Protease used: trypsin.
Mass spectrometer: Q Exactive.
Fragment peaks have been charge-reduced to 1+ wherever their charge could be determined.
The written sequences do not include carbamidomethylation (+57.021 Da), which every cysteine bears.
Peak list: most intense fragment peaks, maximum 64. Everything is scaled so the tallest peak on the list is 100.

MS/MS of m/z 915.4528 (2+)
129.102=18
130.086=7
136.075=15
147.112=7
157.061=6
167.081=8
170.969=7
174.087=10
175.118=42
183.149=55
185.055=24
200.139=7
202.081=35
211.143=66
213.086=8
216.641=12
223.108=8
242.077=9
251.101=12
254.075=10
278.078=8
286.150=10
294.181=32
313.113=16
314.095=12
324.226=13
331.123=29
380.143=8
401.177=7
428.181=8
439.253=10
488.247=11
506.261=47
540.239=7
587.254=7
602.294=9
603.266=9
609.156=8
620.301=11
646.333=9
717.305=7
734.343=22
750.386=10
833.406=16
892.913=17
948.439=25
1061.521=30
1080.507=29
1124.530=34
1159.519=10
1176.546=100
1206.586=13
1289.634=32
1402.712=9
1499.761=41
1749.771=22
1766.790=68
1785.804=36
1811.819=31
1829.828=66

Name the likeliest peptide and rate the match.
NSEPLIN[Deamidated]LDVNNPDFK, probability 0.99

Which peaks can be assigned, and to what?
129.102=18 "y1-H2O"
130.086=7 "y1-NH3"
136.075=15 "?"
147.112=7 "y1"
157.061=6 "?"
167.081=8 "?"
170.969=7 "?"
174.087=10 "a2"
175.118=42 "?"
183.149=55 "internal-PL-CO"
185.055=24 "b2-NH3"
200.139=7 "?"
202.081=35 "b2"
211.143=66 "internal-PL"
213.086=8 "internal-PD"
216.641=12 "?"
223.108=8 "?"
242.077=9 "?"
251.101=12 "?"
254.075=10 "?"
278.078=8 "?"
286.150=10 "?"
294.181=32 "y2"
313.113=16 "b3-H2O"
314.095=12 "b3-NH3"
324.226=13 "internal-PLI"
331.123=29 "b3"
380.143=8 "?"
401.177=7 "?"
428.181=8 "b4"
439.253=10 "internal-PLIN[Deamidated]"
488.247=11 "y4-H2O"
506.261=47 "y4"
540.239=7 "?"
587.254=7 "?"
602.294=9 "y5-H2O"
603.266=9 "y5-NH3"
609.156=8 "?"
620.301=11 "y5"
646.333=9 "?"
717.305=7 "?"
734.343=22 "y6"
750.386=10 "y13++"
833.406=16 "y7"
892.913=17 "?"
948.439=25 "y8"
1061.521=30 "y9"
1080.507=29 "?"
1124.530=34 "?"
1159.519=10 "y10-NH3"
1176.546=100 "y10"
1206.586=13 "?"
1289.634=32 "y11"
1402.712=9 "y12"
1499.761=41 "y13"
1749.771=22 "?"
1766.790=68 "?"
1785.804=36 "?"
1811.819=31 "?"
1829.828=66 "?"

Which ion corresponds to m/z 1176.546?
Identity of m/z 1176.546: y10 - the last 10 residues (NLDVNNPDFK), charge 1+.

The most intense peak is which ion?
m/z 1176.546 is due to y10, that is, the last 10 residues (NLDVNNPDFK), charge 1+.

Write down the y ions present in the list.
y1, y2, y4, y5, y6, y7, y8, y9, y10, y11, y12 and y13.